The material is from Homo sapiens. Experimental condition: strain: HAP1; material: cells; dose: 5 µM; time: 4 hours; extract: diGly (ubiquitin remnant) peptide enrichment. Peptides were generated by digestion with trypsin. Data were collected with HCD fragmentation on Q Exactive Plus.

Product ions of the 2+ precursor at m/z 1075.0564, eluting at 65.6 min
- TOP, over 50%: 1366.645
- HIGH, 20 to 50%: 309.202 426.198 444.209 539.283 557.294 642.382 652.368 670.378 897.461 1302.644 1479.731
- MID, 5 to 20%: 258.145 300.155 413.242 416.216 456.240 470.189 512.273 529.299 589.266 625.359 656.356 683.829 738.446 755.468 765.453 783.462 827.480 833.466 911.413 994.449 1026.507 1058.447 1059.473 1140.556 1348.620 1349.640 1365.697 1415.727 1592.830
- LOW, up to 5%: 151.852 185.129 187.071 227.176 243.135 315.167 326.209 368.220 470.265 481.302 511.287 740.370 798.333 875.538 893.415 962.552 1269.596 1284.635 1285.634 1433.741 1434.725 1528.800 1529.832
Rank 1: SGLGELILPENEPGSSIM(ox)PGK(+8)
Posterior probability: 0.99
Molecular formula: C86[13C]6H153N21[15N]2O33S
Monoisotopic mass: 2148.0864 Da
Matched intensity: 82%
Backbone bonds with an ion: 13 of 20
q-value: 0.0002
Organism: Homo sapiens
Neutral mass: 2148.098 Da
Order not shown by the fragments: S1-L3, P13-S15, S16-I17, P19-K21
Fragment annotation: 187.071 is internal-GE; 227.176 is internal-LI; 243.135 is internal-EL; 258.145 is b3; 300.155 is internal-LGE; 309.202 is y3; 315.167 is b4; 413.242 is internal-LGEL; 416.216 is a5; 426.198 is b5-H2O; 444.209 is b5; 456.240 is y4; 470.189 is internal-PENE; 529.299 is a6; 539.283 is b6-H2O; 557.294 is b6; 589.266 is internal-PGSSIM(ox); 642.382 is a7; 652.368 is b7-H2O; 656.356 is y6; 670.378 is b7; 683.829 is y13++; 740.370 is y14++; 755.468 is a8; 765.453 is b8-H2O; 783.462 is b8; 833.466 is y9-CH4SO; 897.461 is y9; 1026.507 is y10; 1140.556 is y11; 1269.596 is y12; 1302.644 is y13-CH4SO; 1348.620 is y13-H2O; 1349.640 is y13-NH3; 1366.645 is y13; 1415.727 is y14-CH4SO; 1479.731 is y14; 1592.830 is y15